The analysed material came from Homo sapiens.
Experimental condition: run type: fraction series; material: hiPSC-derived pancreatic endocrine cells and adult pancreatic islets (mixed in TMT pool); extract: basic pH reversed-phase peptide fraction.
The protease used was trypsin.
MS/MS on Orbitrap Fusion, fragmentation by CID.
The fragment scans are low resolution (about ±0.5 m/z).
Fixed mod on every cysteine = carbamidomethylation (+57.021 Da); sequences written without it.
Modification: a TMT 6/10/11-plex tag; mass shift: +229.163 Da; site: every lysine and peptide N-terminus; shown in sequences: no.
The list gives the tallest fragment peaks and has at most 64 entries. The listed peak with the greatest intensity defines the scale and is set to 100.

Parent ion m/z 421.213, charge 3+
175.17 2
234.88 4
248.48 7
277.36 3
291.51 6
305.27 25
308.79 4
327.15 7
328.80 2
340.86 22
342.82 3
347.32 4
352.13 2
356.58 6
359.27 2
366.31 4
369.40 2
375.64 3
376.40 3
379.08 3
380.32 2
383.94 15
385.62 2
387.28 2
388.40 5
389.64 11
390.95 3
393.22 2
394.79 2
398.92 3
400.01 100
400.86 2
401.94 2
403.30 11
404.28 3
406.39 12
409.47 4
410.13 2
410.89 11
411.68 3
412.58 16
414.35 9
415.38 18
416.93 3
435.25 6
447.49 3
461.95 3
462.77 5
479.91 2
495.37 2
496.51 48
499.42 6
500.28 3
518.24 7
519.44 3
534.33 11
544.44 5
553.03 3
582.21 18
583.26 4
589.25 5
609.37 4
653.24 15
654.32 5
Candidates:
* EHLAM[Oxidation]MER | 85%
* EHLAMM[Oxidation]ER | 10%
Too few site-determining ions to place the modification firmly.
Mods: oxidation on M5
Molecular formula: C49[13C]4H89N14[15N]O16S2
Monoisotopic mass: 1260.6158 Da
Backbone bonds with an ion: 6 of 7
Measured neutral mass: 1260.617 Da
Stretches of unproven order: M6-E7
Ions assigned under the best match:
175.17 2 y1
234.88 4 n/a
248.48 7 n/a
277.36 3 n/a
291.51 6 n/a
305.27 25 b3^2
308.79 4 n/a
327.15 7 n/a
328.80 2 n/a
340.86 22 b4^2
342.82 3 n/a
347.32 4 n/a
352.13 2 n/a
356.58 6 n/a
359.27 2 b1
366.31 4 n/a
369.40 2 n/a
375.64 3 n/a
376.40 3 n/a
379.08 3 n/a
380.32 2 n/a
383.94 15 y6^2
385.62 2 n/a
387.28 2 n/a
388.40 5 n/a
389.64 11 n/a
390.95 3 n/a
393.22 2 n/a
394.79 2 n/a
398.92 3 n/a
400.01 100 n/a
400.86 2 n/a
401.94 2 n/a
403.30 11 n/a
404.28 3 n/a
406.39 12 n/a
409.47 4 n/a
410.13 2 n/a
410.89 11 n/a
411.68 3 n/a
412.58 16 n/a
414.35 9 b5^2
415.38 18 prec-H2O^3
416.93 3 n/a
435.25 6 y3
447.49 3 n/a
461.95 3 n/a
462.77 5 n/a
479.91 2 n/a
495.37 2 n/a
496.51 48 b2
499.42 6 n/a
500.28 3 n/a
518.24 7 n/a
519.44 3 n/a
534.33 11 n/a
544.44 5 n/a
553.03 3 n/a
582.21 18 y4
583.26 4 y4 M+1
589.25 5 n/a
609.37 4 b3
653.24 15 y5
654.32 5 y5 M+1